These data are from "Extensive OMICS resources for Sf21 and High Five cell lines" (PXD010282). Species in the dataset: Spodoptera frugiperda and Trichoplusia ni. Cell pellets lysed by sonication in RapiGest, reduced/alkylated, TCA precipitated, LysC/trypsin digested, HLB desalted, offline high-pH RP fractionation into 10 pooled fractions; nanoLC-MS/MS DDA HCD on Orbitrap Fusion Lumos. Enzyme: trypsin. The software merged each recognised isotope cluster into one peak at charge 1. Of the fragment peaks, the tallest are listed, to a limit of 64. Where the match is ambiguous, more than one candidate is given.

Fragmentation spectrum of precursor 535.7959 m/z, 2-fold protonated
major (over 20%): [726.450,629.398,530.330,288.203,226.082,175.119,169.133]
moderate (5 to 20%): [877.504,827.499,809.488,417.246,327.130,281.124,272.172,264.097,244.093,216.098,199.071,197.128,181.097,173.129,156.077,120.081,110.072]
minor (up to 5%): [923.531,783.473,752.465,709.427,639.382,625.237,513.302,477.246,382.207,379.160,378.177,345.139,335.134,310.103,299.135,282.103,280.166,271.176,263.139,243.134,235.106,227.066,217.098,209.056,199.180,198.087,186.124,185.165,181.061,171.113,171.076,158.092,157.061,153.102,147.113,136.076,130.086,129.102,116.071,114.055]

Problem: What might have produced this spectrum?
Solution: ENTPVIELR 99%

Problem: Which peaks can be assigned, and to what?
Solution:
- 175.119: y1 +R
- 288.203: y2 +L
- 417.246: y3 +E
- 530.330: y4 +I
- 629.398: y5 +V
- 726.450: y6 +P
- 827.499: y7 +T
- 244.093: b2 +EN
- 345.139: b3 +T
- 158.092: y1-NH3
- 271.176: y2-NH3
- 513.302: y4-NH3
- 709.427: y6-NH3
- 809.488: y7-H2O
- 923.531: y8-H2O
- 226.082: b2-H2O
- 227.066: b2-NH3
- 327.130: b3-H2O
- 216.098: a2
- 169.133: int PV-CO
- 197.128: int PV
- 243.134: int IE